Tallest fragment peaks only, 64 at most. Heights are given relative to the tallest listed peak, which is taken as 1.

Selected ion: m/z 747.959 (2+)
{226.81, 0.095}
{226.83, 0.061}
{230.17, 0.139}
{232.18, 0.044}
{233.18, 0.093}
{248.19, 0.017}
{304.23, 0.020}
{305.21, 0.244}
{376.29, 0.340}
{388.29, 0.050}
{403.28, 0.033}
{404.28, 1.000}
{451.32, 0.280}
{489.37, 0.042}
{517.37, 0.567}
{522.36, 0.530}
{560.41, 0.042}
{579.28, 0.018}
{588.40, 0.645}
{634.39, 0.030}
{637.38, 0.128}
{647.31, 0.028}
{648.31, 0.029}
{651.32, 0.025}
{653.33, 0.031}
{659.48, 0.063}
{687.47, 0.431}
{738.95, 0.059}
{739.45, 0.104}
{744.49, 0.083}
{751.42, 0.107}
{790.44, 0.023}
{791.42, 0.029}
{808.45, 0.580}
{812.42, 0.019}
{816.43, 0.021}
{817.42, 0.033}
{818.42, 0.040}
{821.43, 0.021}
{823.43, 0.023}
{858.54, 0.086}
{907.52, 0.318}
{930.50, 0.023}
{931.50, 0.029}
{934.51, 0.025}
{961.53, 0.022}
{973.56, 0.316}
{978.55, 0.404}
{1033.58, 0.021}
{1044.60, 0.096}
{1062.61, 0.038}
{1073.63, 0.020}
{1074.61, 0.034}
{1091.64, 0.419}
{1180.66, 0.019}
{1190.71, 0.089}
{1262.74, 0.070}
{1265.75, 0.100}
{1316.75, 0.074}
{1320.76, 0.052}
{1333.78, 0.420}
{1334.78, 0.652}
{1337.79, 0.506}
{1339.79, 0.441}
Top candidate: [+304.2071]-VIAVGNDAK[+304.2071]
Confidence: 0.99
Also possible: nothing close
Molecular formula: C54[13C]14H117N13[15N]4O19
Monoisotopic mass: 1493.9063 Da
Cleavages seen: 8 of 8
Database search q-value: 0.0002
Protein: Cell shape-determining protein MreB (mreB, Q6MMA0)
Position in protein: 54-62
Taxon: Bdellovibrio bacteriovorus
Measured neutral mass: 1493.903 Da
Explained peaks:
m/z 451.32: y1
m/z 522.36: y2
m/z 637.38: y3
m/z 751.42: y4
m/z 808.45: y5
m/z 907.52: y6
m/z 978.55: y7
m/z 1091.64: y8
m/z 404.28: b1
m/z 517.37: b2
m/z 588.40: b3
m/z 687.47: b4
m/z 744.49: b5
m/z 858.54: b6
m/z 973.56: b7
m/z 1044.60: b8
m/z 790.44: y5-H2O
m/z 791.42: y5-NH3
m/z 961.53: y7-NH3
m/z 1073.63: y8-H2O
m/z 1074.61: y8-NH3
m/z 376.29: a1
m/z 489.37: a2
m/z 560.41: a3
m/z 659.48: a4
m/z 738.95: precursor-H2O++
m/z 739.45: precursor-NH3++
m/z 305.21: cleaved tag

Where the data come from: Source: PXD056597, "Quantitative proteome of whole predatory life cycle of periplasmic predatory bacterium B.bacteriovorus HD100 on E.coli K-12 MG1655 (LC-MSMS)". The sample was prepared from Bdellovibrio bacteriovorus HD100. Recorded for this sample: strain: HD100 and K-12 MG1655; material: cell pellet; genotype: wild type; medium: Ca/HEPES buffer. The digestion used trypsin. Spectrometer: Orbitrap Fusion Lumos.